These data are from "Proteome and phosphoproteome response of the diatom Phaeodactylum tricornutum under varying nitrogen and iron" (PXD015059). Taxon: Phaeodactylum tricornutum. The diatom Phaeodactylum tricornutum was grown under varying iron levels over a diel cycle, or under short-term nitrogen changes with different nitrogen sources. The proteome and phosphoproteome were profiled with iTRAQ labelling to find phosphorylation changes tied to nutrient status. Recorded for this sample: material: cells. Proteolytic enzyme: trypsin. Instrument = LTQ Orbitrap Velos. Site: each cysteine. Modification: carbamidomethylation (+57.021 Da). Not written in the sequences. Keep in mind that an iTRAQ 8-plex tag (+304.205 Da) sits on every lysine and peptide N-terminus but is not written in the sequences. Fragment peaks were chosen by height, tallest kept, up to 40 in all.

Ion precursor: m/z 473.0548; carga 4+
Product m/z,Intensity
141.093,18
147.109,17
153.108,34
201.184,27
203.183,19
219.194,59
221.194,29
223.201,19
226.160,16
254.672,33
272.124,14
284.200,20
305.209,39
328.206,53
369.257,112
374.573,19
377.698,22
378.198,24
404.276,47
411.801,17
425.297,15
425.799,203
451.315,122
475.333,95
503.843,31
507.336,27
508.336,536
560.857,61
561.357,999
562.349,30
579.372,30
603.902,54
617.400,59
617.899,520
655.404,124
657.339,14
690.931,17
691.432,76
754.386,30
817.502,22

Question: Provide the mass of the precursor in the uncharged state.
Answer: (m/z − 1.00728) × 4 = 1888.190 Da.

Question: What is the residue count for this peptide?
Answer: Residues: 9.

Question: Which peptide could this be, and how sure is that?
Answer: KLVGDLFGK - 99%

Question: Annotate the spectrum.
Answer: 561.36 b5(2+), 508.34 y2, 617.90 b6(2+), 425.80 b2(2+), 655.40 y3, 451.32 y1, 369.26 b1(2+), 475.33 b3(2+), 691.43 b7(2+), 328.21 y3(2+), 305.21 whole tag, 254.67 y2(2+), 503.84 b4(2+), 226.16 y1(2+), 272.12 internal VGD

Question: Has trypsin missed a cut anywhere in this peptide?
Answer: Yes, 1; the enzyme did not cut after K1.

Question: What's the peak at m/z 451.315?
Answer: At m/z 451.315: y1, corresponding to the last residue (K), charge 1+.

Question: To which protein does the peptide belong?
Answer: Uncharacterized protein (PTTT1_LOCUS39755, A0A8J9X7Y4), residues 293 to 301.